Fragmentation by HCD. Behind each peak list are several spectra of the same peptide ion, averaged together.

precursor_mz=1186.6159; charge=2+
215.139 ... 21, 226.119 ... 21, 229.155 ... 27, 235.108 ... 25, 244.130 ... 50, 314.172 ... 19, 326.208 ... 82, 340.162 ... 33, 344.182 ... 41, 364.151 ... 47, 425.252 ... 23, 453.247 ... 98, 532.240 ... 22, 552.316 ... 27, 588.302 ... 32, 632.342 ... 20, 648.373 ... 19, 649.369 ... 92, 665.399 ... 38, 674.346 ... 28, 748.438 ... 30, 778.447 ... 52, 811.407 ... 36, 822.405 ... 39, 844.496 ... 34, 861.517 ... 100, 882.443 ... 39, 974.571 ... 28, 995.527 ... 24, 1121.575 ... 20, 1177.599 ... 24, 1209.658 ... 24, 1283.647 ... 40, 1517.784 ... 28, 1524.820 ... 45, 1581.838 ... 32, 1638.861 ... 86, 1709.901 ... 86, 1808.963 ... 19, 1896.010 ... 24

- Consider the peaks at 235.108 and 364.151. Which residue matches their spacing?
  With a residue mass of 129.043, glutamate (E) matches the gap of 129.043.

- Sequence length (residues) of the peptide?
  Number of residues: 22.

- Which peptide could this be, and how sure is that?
  YAELSVAGGPFATLLAHRQEEI [secure]

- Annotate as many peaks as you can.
  1638.861 = y15 | 1709.901 = y16 | 364.151 = b3 | 1524.820 = y13 | 882.443 = y7 | 811.407 = y6 | 1581.838 = y14 | 674.346 = y5 | 235.108 = b2 | 1896.010 = y18 | 1209.658 = y10 | 995.527 = y8 | 632.342 = y11-NH3++ | 1808.963 = y17 | 314.172 = int. AEL

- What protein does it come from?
  Glutathione/L-cysteine transport system ATP-binding/permease protein CydD (cydD, P29018), residues 567 to 588.

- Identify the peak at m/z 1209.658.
  m/z 1209.658 is identified as y10, representing the last 10 residues (TLLAHRQEEI), charge 1+.